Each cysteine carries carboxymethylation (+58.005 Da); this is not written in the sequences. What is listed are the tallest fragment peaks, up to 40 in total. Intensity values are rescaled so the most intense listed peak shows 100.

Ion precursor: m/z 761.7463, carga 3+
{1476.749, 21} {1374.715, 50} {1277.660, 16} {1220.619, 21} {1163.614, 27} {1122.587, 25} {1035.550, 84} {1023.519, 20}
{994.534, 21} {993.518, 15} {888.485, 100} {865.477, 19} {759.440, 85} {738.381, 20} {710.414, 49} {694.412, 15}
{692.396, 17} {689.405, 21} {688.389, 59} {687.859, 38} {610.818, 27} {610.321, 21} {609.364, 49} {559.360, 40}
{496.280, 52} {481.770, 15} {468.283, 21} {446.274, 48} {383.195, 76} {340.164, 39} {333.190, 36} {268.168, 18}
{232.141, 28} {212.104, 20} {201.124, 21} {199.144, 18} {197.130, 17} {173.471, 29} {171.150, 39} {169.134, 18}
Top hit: VVPVADIITPNQFEAELLTGR as its M+1 isotope
Probability correct: 70%
Could also be: something else (30%)
Peak labels: y8 888.49, y7 759.44, y9 1035.55, int PVAD 383.20, int PVADI 496.28, y12 1374.72, int PVADII 609.36, y4 446.27, y5 559.36, int PNQ 340.16, a2 171.15, y12++ 687.86, y3 333.19, y2 232.14, y10 1163.61, int PN 212.10, y13++ 738.38, int VP-CO 169.13, int PVA 268.17, b2 199.14, int VP 197.13, y11 1277.66, b7 694.41

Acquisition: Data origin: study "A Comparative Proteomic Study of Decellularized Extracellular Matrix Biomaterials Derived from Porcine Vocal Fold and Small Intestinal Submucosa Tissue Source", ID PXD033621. This sample is of Sus scrofa origin. Sample conditions: material: vocal fold; treatment: decellularized. The protease used was trypsin. Instrument: Orbitrap Fusion.